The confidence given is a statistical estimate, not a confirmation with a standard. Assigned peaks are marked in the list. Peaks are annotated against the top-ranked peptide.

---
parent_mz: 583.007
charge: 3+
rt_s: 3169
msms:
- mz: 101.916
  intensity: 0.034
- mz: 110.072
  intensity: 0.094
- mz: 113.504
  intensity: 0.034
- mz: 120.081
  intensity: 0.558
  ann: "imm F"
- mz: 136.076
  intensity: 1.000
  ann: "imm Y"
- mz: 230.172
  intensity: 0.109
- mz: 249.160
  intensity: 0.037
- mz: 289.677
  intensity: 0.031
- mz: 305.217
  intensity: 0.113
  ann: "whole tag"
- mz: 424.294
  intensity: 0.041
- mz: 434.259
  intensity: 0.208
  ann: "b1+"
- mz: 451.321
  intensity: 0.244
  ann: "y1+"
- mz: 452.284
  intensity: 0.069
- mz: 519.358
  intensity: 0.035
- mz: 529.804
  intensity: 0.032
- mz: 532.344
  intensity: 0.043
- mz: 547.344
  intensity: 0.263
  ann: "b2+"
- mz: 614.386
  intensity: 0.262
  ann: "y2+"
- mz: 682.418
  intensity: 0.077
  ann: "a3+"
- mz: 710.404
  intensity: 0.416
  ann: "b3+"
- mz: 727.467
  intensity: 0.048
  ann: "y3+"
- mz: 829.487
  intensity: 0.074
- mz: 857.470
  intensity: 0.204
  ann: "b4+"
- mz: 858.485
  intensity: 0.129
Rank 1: [TMTpro]-ELYFYIYK[TMTpro] (prob. 99%)
Modifications: a TMTpro tag on the N-terminus and a TMTpro tag on K8
Formula: C75[13C]14H129N11[15N]4O20
Intensity explained: 82%
From protein: WD repeat-containing protein 20 (Wdr20, Q3UWE6)
Residues: 72-79
Measured neutral mass: 1745.999 Da
Residues the ladder does not order: none

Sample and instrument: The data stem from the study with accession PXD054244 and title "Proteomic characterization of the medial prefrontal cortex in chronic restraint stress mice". The material is from Mus musculus. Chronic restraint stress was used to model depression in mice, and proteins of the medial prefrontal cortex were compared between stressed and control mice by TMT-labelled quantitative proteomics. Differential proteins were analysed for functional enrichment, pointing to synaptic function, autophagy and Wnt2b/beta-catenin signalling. The sample: material: medial prefrontal cortex. The protein sample was treated with trypsin for digestion. The mass spectrometer used for acquisition was Orbitrap Fusion Lumos.